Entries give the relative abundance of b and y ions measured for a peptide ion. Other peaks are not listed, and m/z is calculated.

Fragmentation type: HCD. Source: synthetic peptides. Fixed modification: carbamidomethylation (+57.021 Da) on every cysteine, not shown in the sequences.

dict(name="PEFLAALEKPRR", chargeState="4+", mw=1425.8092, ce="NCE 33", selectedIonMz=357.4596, moz=[166.11,175.12,214.64,227.10,266.84,278.69,290.52,314.19,331.22,343.21,374.17,399.75,428.27,435.27,470.79,487.26,527.33,556.37,558.29,600.86,629.33,685.41,798.49], h=[1,332,69,999,26,484,16,8,10,447,785,707,178,717,250,133,30,34,36,2,6,33,5], label=["y2^2","y1","y3^2","b2","y6^3","y4^2","y7^3","y8^3","y2","y5^2","b3","y6^2","y3","y7^2","y8^2","b4","y9^2","y4","b5","y10^2","b6","y5","y6"])

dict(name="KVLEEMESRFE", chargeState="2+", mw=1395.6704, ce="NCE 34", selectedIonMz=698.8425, moz=[148.06,228.17,295.13,341.25,399.68,451.23,470.30,538.26,551.78,585.26,599.34,625.32,667.30,730.38,798.35,859.42,927.39,946.46,1056.43,1102.56,1169.51,1268.58], h=[94,513,149,270,9,84,82,596,114,8,51,32,250,26,475,28,575,9,681,8,999,86], label=["y1","b2","y2","b3","y6^2","y3","b4","y4","b9^2","y9^2","b5","b10^2","y5","b6","y6","b7","y7","b8","y8","b9","y9","y10"])

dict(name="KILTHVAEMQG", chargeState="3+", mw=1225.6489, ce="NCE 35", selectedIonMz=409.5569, moz=[204.10,242.19,297.19,346.73,355.27,382.24,446.77,456.32,512.29,593.38,692.45,763.48,892.53], h=[44,69,351,377,27,527,999,23,95,440,96,77,220], label=["y2","b2","b5^2","b6^2","b3","b7^2","b8^2","b4","b9^2","b5","b6","b7","b8"])